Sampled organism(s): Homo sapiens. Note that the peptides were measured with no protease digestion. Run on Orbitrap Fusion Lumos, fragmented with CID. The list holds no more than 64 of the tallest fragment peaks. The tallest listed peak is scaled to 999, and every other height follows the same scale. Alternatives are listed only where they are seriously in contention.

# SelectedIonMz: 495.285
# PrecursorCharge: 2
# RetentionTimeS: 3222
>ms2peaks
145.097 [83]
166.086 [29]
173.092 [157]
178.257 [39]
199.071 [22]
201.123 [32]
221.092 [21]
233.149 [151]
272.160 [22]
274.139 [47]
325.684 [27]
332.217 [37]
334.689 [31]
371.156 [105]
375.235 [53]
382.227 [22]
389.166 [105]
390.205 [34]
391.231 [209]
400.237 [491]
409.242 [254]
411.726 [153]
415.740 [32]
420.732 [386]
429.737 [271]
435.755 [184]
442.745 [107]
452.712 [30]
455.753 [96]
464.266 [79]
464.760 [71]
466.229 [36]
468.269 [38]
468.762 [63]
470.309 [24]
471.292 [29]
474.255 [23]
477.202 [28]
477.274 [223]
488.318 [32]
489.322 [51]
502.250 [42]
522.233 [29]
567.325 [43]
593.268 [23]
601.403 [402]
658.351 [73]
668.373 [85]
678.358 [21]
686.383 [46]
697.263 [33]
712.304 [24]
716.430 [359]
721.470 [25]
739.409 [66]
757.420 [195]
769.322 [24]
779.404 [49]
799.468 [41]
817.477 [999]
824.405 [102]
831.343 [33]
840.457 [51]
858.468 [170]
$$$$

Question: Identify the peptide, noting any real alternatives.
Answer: TATDIRVTL
Confidence in the match: 99%
Next best: none found

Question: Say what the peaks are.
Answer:
y2 233.15
y3 332.22
y4 488.32
y5 601.40
y6 716.43
y7 817.48
y7²⁺ 409.24
b2 173.09
b3 274.14
b4 389.17
b5 502.25
b6 658.35
b7 757.42
b8 858.47
b8²⁺ 429.74
y4-H2O 470.31
y4-NH3 471.29
y7-H2O 799.47
y7-H2O²⁺ 400.24
y8-H2O²⁺ 435.76
b4-H2O 371.16
b7-H2O 739.41
b8-H2O 840.46
b8-H2O²⁺ 420.73
a2 145.10
a5 474.26
internal-VT 201.12

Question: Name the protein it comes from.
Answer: Laminin subunit gamma-1 (LAMC1, P11047), residues 245 to 253.

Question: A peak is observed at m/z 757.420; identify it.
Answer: For m/z 757.420, the assignment is b7: the first 7 residues (TATDIRV), charge 1+.

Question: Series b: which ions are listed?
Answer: b2, b3, b4, b5, b6, b7 and b8.

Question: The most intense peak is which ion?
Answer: The peak at m/z 817.477 comes from y7, that is, the last 7 residues (TDIRVTL), charge 1+.